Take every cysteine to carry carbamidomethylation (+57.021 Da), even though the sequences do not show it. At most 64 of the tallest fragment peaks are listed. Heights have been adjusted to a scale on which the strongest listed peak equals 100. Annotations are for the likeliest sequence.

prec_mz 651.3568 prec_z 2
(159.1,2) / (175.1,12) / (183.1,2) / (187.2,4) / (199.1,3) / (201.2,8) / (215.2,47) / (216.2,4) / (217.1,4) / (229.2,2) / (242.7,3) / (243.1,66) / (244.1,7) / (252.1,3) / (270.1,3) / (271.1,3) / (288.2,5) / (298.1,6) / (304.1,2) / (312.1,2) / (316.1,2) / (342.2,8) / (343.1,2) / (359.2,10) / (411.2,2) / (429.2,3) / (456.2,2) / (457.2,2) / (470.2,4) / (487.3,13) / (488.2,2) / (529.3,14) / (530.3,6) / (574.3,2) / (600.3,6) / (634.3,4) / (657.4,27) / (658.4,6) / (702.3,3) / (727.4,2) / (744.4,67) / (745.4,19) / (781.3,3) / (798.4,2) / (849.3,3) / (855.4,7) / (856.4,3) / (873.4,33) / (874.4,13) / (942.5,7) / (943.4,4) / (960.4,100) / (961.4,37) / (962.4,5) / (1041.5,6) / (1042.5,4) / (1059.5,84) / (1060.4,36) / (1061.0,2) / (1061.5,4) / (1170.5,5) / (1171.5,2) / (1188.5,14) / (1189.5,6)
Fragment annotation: 960.4 = y9, 1059.5 = y10, 744.4 = y7, 243.1 = b2, 215.2 = a2, 961.4 = y9 isotope, 1060.4 = y10 isotope, 873.4 = y8, 657.4 = y6, 745.4 = y7 isotope, 1188.5 = y11, 487.3 = y4, 874.4 = y8 isotope, 175.1 = y1, 359.2 = y3, 342.2 = b3, 942.5 = y9-18, 855.4 = y8-18, 658.4 = y6 isotope, 1189.5 = y11 isotope, 1041.5 = y10-18, 600.3 = y5, 288.2 = y2, 1170.5 = y11-18, 470.2 = y4-17, 702.3 = b7, 270.1 = y2-18, 429.2 = b4, 411.2 = b4-18, 727.4 = y7-17, 488.2 = y4 isotope
Call: IEVSESGIQALR
Confidence in the match: confident, 99%
Modified residues: none | Elemental formula: C55H96N16O20 | Matched intensity: 84% | Bonds covered: 11 of 11 | Protein match: Photosystem II protein PsbQ (Tery_1794, Q114M1) | Location: 39-50 | Species: Trichodesmium erythraeum | Stretches of unproven order: none

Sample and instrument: Origin (species): Trichodesmium erythraeum IMS101. The sample: strain: IMS101. Proteins were cut into peptides with trypsin. The data come from Orbitrap Fusion. The fragment scans are low resolution (about ±0.5 m/z).